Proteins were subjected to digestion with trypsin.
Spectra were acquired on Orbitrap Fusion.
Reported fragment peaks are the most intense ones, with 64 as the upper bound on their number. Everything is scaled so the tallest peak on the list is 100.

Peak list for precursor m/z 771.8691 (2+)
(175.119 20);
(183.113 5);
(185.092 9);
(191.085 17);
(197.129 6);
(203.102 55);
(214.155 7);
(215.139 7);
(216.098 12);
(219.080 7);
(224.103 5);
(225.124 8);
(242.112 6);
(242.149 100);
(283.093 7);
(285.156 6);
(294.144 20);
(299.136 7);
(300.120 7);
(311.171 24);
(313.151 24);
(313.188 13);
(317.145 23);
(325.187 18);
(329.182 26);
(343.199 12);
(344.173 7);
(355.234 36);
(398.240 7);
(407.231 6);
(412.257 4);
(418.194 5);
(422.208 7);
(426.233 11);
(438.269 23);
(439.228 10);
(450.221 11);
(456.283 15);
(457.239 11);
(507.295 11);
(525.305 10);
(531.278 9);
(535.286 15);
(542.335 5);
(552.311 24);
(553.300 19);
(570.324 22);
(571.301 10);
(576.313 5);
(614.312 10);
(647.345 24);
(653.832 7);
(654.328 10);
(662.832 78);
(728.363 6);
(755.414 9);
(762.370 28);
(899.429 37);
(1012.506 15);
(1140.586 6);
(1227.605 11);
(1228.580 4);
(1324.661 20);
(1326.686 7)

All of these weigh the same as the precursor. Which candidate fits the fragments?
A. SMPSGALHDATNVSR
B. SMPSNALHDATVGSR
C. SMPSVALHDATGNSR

SMPSGALHDATNVSR, choice A. Ion matches (b and y): 14 for A, 8 for B and 8 for C.

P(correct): 99%
Matched peaks:
ion	m/z
y1	175.119
a2	191.085
internal-SGA	216.098
b2	219.080
internal-PSG-H2O	224.103
internal-PSG	242.112
internal-GAL	242.149
internal-PSGA	313.151
internal-SGAL	329.182
internal-PSGAL	426.233
y8^2	450.221
y5	576.313
y12^2	614.312
y6	647.345
y13-H2O^2	653.832
y13-NH3^2	654.328
y13^2	662.832
y14^2	728.363
y7	762.370
y8	899.429
y9	1012.506
y11	1140.586
y12	1227.605
y13	1324.661